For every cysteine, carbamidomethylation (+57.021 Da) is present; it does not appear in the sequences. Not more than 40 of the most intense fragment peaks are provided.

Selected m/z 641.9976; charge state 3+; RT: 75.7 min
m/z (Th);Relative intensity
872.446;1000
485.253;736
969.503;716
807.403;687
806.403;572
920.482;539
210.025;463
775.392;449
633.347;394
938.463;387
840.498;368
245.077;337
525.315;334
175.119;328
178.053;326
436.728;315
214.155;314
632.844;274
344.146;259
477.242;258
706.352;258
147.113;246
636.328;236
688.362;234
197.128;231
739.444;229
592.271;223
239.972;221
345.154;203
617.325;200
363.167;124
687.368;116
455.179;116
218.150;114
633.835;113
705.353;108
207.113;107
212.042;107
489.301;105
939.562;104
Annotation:
175.119: y1 +R
617.325: y5
688.362: y6 +A
775.392: y7 +S
872.446: y8 +P
436.728: y8²⁺
969.503: y9 +P
485.253: y9²⁺
455.179: b4-NH3
938.463: b8-NH3
214.155: a2
636.328: precursor-NH3³⁺
344.146: internal LDD
Likeliest peptide: QLDDLKQNPPSAAEIER 0.90
Monoisotopic mass: 1922.9698 Da
Explained intensity: 42%
Bond coverage: 6 of 16
Source protein: Probable zinc protease (PA0372, Q9I6C2)
Position in protein: 367-383
Protein's organism: Pseudomonas aeruginosa
Neutral mass: 1922.971 Da
Stretches of unproven order: Q1-N8, A13-E16
Looks chimeric with: FSQLTLDGSGTR/2 at m/z 641.33, with b3 363.167, y5 477.242, y6 592.271, y7 705.353, y8 806.403

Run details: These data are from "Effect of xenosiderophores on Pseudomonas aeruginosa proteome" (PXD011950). Sample from Pseudomonas aeruginosa PAO1. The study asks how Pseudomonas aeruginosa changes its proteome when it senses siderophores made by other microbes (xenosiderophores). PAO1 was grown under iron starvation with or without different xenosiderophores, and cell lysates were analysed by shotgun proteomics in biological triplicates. Sample details: strain: PAO1; material: cell lysate; medium: iron-starvation medium. Digestion was done with trypsin. Acquired on Q Exactive.